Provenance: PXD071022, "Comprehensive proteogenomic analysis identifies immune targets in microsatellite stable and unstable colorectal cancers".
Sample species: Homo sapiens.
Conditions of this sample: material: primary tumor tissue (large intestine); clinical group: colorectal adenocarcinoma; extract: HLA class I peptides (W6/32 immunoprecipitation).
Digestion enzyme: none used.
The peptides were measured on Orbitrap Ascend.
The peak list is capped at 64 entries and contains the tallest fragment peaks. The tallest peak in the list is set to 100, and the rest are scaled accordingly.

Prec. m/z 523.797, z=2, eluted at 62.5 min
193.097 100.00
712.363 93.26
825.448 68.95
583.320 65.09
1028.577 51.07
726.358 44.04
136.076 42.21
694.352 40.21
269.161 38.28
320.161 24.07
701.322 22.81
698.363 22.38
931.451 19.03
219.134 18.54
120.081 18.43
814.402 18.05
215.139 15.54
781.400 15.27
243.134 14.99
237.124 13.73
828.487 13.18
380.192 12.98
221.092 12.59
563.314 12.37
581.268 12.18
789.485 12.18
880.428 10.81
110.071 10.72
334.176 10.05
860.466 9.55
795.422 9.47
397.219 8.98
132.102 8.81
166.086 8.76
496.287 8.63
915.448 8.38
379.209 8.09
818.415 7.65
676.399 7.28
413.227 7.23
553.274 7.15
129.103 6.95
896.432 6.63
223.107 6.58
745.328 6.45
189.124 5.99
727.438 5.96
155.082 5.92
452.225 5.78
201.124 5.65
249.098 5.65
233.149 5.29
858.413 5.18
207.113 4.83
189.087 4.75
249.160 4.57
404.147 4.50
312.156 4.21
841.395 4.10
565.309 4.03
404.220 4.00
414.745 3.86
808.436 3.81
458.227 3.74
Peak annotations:
y2	219.134
y5	563.314
y7	789.485
y1	132.102
y6	676.399
y2-18	201.124
Proposed sequence: QELLSRTSL
Estimated confidence: fairly confident, 90%
Observed mass: 1045.579 Da
Residues whose order the peaks leave open: Q1-E2, S5-T7
Likely co-fragmented peptide: GYIESVQHI, 2+, precursor 523.27. Ions: b2 221.092, y2 269.161, b3 334.176, y3 397.219, y4 496.287, y5 583.320, y6 712.363, y7 825.448